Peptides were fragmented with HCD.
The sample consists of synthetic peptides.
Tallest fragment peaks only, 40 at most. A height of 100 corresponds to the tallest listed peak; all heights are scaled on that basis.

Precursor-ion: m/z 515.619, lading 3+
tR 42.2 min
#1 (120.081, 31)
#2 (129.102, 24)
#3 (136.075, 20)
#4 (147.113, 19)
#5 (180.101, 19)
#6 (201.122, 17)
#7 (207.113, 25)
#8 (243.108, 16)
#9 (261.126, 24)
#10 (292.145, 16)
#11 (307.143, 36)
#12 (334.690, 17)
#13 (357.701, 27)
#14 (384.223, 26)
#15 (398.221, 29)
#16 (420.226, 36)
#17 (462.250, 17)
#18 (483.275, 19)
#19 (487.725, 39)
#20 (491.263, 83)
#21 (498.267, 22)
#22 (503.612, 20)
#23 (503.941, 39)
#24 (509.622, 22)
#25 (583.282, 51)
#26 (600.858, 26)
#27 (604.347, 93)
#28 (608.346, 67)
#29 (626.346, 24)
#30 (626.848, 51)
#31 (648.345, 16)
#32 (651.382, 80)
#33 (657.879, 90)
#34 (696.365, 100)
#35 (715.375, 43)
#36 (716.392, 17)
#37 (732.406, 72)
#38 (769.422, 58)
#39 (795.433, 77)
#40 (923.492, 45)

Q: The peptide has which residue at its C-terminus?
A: That is lysine (K).

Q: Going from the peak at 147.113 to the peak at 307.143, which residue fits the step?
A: They sit 160.030 apart, and that matches cysteine (C) with carbamidomethylation (residue mass 160.031).

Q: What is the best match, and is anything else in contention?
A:
1. ETVDRLVQLAIC(cam)K (confidence 99%)

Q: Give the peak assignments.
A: 147.11 y1, 307.14 y2, 420.23 y3, 491.26 y4, 604.35 y5, 732.41 y6, 608.35 y10²⁺, 657.88 y11²⁺, 129.10 y1-H2O, 715.38 y6-NH3, 583.28 b5-H2O, 292.15 b5-H2O²⁺, 696.37 b6-H2O, 795.43 b7-H2O, 398.22 b7-H2O²⁺, 923.49 b8-H2O, 462.25 b8-H2O²⁺, 201.12 TV internal

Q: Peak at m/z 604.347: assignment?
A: That's y5 at m/z 604.347, in other words the last 5 residues (LAICK), charge 1+.

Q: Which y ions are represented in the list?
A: y1, y2, y3, y4, y5, y6, y10 and y11.

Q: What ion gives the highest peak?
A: Peak m/z 696.365 -> b6-H2O: the first 6 residues (ETVDRL), charge 1+ after loss of water.